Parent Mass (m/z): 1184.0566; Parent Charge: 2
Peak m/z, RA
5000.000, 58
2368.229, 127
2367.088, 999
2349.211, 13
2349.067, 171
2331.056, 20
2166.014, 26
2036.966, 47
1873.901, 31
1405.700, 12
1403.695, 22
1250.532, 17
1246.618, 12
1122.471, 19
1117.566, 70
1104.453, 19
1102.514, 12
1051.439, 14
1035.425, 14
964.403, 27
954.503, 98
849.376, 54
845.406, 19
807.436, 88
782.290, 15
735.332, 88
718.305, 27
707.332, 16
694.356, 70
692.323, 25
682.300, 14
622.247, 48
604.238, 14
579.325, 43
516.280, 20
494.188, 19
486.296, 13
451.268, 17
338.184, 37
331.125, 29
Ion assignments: 2367.088 -> precursor; 954.503 -> y7; 735.332 -> b6; 807.436 -> y6; 694.356 -> y5; 1117.566 -> y8; 849.376 -> b7; 622.247 -> b5; 2036.966 -> y16; 579.325 -> y4; 338.184 -> y2; 1873.901 -> y15; 331.125 -> b3; 718.305 -> b6-NH3; 964.403 -> b8; 2166.014 -> y17; 1403.695 -> y11; 1104.453 -> b10-H2O; 1122.471 -> b10; 494.188 -> b4; 451.268 -> y3; 1250.532 -> b11; 707.332 -> a6; 604.238 -> b5-H2O; 1051.439 -> b9
Leading candidate: SNEYQLNDSAQYFLDQLYR
How sure: firm
Precursor mass error: +7.2 ppm; Intensity explained: 78%; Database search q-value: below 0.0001; Residues the ladder does not order: S1-N2, Y18-R19

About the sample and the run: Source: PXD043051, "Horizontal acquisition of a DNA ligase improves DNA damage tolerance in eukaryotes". The sample under study is from Adineta vaga. Experimental condition: material: whole animal soluble protein extract. The peptides come from proteins digested with trypsin. Tandem mass spectra were obtained on timsTOF Pro.